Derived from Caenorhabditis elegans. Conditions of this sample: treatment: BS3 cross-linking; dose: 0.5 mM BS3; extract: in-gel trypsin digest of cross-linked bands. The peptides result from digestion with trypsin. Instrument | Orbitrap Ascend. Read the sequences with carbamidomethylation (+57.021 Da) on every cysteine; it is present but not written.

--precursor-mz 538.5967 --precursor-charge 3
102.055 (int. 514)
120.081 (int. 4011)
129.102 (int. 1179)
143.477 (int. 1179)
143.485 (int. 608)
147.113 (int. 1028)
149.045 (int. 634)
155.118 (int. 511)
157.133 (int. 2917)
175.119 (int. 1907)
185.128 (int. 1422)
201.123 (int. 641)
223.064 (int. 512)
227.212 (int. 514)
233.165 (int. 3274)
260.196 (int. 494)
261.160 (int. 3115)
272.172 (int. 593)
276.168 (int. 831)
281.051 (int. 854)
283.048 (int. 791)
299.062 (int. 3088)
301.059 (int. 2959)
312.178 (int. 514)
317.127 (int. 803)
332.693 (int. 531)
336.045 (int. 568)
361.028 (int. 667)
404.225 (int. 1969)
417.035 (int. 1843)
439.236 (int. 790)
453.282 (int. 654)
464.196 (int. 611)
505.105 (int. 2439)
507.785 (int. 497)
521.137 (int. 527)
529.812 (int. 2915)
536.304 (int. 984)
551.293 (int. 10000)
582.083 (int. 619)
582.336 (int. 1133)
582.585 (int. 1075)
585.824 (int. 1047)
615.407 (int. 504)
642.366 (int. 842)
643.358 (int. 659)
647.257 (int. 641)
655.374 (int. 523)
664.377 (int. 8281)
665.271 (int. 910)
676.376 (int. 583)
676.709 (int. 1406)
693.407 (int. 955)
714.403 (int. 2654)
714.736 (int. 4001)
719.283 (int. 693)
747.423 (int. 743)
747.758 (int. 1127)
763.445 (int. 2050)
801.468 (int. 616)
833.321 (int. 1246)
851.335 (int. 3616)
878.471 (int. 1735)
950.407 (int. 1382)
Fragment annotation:
ion	m/z
y(1)	175.119
y(2)	276.168
y(3)	404.225
y(4)	551.293
y(5)	664.377
y(5)(2+)	332.693
y(6)	763.445
y(7)	878.471
b(3)	317.127
b(4)	464.196
b(6)	665.271
b(8)	851.335
b(9)	950.407
b(6)-H2O	647.257
b(7)-NH3	719.283
b(8)-H2O	833.321
int. LF-CO	233.165
int. LF	261.160
imm(F)	120.081
Peptide candidates:
  QGMFSNADVLFQTR - 99%
PTMs: none; Molecular formula: C70H108N20O22S; Calculated monoisotopic mass: 1612.7668 Da; Mass error: +0.9 ppm; Matched intensity: 48%; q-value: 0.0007; Measured neutral mass: 1612.768 Da; Residues whose order the peaks leave open: Q1-M3, S5-N6